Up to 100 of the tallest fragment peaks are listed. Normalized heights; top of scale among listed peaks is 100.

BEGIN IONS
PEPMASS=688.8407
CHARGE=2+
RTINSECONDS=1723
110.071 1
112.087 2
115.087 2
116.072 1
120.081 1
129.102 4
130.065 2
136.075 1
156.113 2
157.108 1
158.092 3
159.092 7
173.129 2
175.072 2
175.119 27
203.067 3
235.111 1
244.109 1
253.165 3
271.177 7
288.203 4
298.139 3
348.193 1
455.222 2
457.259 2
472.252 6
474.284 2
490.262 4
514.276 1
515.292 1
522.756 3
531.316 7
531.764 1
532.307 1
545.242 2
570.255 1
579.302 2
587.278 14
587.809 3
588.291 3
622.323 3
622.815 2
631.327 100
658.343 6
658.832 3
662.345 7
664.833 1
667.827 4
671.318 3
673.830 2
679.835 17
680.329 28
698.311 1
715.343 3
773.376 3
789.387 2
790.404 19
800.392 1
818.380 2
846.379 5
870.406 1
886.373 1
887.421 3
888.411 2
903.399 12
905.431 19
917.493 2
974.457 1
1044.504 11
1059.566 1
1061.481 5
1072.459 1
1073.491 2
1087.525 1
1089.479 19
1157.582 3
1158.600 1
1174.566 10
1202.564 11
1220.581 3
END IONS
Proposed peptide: DSLRDQMGWIR
Confidence: confident
Modified residues: none | Bond coverage: 9 of 10 | Protein match: Outer membrane autotransporter barrel domain protein (Amuc_1537, B2ULH1) | Protein's organism: Akkermansia muciniphila | Order taken from the database: L3-R4
Identified fragments: imm R-NH3 = 112.087, y1-H2O = 157.108, y1-NH3 = 158.092, imm W = 159.092, a2 = 175.072, y1 = 175.119, b2 = 203.067, int(GW) = 244.109, y2-NH3 = 271.177, y2 = 288.203, b3-H2O = 298.139, b4-NH3 = 455.222, y3-NH3 = 457.259, b4 = 472.252, y3 = 474.284, y4-NH3 = 514.276, y8-NH3++ = 522.756, b9++ = 545.242, b5-NH3 = 570.255, y9-NH3++ = 579.302, b5 = 587.278, y9++ = 587.809, y10-H2O++ = 622.323, y10-NH3++ = 622.815, y10++ = 631.327, y5 = 662.345, precursor-H2O++ = 679.835, precursor-NH3++ = 680.329, b6-NH3 = 698.311, b6 = 715.343, y6-NH3 = 773.376, y6 = 790.404, a7 = 818.380, b7 = 846.379, b8-NH3 = 886.373, y7-H2O = 887.421, y7-NH3 = 888.411, b8 = 903.399, y7 = 905.431, y8-NH3 = 1044.504, a9 = 1061.481, b9-NH3 = 1072.459, b9 = 1089.479, y9-NH3 = 1157.582, a10 = 1174.566, b10 = 1202.564

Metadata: This one is from Akkermansia muciniphila ATCC BAA-835. Sample conditions: strain: MucT (ATCC BAA-835); material: cells; medium: basal medium; treatment: vehicle control; time: 21 h. The sample was digested using trypsin. Spectra were acquired by HCD fragmentation; the instrument was Orbitrap Exploris 480.